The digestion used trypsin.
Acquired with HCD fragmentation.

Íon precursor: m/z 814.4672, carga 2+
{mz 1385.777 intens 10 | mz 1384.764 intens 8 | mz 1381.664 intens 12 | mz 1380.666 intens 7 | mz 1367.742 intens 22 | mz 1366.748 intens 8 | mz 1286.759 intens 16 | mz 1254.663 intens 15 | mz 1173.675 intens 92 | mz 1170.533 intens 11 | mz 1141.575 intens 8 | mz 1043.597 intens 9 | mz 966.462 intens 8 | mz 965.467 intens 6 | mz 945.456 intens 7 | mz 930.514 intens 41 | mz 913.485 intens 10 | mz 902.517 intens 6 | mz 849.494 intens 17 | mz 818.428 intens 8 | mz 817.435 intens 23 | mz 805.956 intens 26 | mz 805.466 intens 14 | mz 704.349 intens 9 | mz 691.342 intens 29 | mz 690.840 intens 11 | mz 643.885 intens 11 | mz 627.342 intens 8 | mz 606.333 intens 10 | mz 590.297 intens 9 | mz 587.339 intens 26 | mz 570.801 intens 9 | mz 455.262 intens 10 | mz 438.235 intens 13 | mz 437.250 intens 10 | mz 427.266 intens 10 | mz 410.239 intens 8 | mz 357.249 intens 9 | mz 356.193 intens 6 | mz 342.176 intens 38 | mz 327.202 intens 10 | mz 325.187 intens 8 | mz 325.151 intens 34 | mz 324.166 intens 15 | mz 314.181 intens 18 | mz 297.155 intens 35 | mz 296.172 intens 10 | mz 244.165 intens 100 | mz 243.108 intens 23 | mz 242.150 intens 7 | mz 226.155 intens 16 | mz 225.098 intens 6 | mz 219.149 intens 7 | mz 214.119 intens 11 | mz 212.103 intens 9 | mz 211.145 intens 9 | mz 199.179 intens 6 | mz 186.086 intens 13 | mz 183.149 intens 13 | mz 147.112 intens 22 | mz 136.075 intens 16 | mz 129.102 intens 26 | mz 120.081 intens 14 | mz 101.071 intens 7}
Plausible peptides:
1. QGGVLPNIHQNLLPK	0.99
Modifications: none
Elemental formula: C73H122N22O20
Precursor mass error: -0.4 ppm
Backbone bonds with an ion: 8 of 14
From protein: Histone H2A.1 (HTA1, Q59SU5)
Location: 105-119
Taxon: Candida albicans
Measured neutral mass: 1626.920 Da
Order taken from the database: Q1-G2, P6-I8, H9-L12
Peak labels: {"y2": 244.17, "y10": 1173.68, "b4": 342.18, "b4-NH3": 325.15, "y10++": 587.34, "y1-H2O": 129.10, "precursor-NH3++": 805.96, "b3": 243.11, "y1": 147.11, "b13-NH3": 1367.74, "a4": 314.18, "y7": 849.49, "y11": 1286.76, "y2-H2O": 226.16, "b12-NH3": 1254.66, "b4-H2O": 324.17, "precursor-H2O++": 805.47, "b5-NH3": 438.24, "internal LP-CO": 183.15, "b2": 186.09, "internal GGV": 214.12, "y11++": 643.89, "b5-H2O": 437.25, "b13 M+1": 1385.78, "b5": 455.26, "internal GGVL": 327.20, "a5": 427.27, "internal PN": 212.10, "y3": 357.25, "b11-H2O++": 570.80, "internal LP": 211.15, "internal PNIHQN": 704.35, "b12-H2O++": 627.34, "b13": 1384.76, "b13-H2O": 1366.75, "b11-NH3": 1141.58, "internal LPN": 325.19, "a1": 101.07, "b3-H2O": 225.10, "internal QNL": 356.19}